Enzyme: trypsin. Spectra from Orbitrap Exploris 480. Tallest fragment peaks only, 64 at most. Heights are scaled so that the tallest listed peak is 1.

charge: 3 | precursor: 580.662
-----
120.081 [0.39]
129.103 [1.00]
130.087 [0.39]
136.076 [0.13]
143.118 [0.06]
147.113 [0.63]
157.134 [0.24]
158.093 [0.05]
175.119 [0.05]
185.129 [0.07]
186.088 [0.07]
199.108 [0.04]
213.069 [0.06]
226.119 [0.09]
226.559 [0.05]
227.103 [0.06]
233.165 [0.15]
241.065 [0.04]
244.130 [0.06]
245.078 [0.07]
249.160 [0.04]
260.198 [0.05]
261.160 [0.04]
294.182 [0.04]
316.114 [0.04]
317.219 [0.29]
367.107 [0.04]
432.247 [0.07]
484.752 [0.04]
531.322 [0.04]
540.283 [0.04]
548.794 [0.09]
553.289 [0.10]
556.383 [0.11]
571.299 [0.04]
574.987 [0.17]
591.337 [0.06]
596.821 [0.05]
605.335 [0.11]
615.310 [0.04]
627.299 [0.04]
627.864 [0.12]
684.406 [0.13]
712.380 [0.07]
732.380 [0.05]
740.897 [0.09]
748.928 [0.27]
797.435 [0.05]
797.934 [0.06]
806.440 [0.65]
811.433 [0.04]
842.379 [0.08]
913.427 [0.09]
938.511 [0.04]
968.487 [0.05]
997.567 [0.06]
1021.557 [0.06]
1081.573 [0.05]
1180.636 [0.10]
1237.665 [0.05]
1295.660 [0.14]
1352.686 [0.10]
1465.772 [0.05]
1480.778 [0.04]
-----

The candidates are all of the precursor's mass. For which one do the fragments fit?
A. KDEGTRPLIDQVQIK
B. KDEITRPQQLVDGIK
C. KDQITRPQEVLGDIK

B fits best. For the b and y ions, the match counts are 9 for A, 16 for B and 10 for C.

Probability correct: 99%
Peak assignments:
ion	m/z
y1	147.113
y2	260.198
y3	317.219
y4	432.247
y9	997.567
y11^2+	627.864
y12^2+	684.406
y13^2+	748.928
y14^2+	806.440
b2	244.130
b9^2+	548.794
b10^2+	605.335
b12^2+	712.380
b13	1480.778
b13^2+	740.897
b14^2+	797.435
y1-H2O	129.103
y1-NH3	130.087
y14-NH3^2+	797.934
b2-H2O	226.119
b2-NH3	227.103
b9-NH3^2+	540.283
b10-NH3^2+	596.821
b13-NH3^2+	732.380
p-NH3^3+	574.987
DE internal	245.078